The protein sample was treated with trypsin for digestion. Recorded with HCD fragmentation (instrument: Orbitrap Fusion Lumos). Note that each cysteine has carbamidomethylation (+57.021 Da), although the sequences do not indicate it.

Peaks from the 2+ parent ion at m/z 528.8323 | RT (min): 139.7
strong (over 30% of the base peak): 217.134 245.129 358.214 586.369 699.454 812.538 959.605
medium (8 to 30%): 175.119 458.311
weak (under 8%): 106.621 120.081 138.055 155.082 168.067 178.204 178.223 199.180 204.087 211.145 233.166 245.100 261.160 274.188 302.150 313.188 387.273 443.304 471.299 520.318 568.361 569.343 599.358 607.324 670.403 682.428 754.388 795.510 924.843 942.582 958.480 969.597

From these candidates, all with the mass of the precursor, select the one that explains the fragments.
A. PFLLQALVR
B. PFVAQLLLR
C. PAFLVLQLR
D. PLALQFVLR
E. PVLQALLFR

Best fit: A
How many b and y ions does each candidate match? 12 for A, 4 for B, 2 for C, 5 for D and 2 for E.

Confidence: confident, 99%
Annotated peaks: 120.081 immonium F, 175.119 y1, 217.134 a2, 233.166 int FL-28, 245.129 b2, 261.160 int FL, 274.188 y2, 313.188 int LQA, 358.214 b3, 387.273 y3, 443.304 a4, 458.311 y4, 471.299 b4, 520.318 p-17^2+, 569.343 y5-17, 586.369 y5, 599.358 b5, 682.428 y6-17, 699.454 y6, 795.510 y7-17, 812.538 y7, 942.582 y8-17, 959.605 y8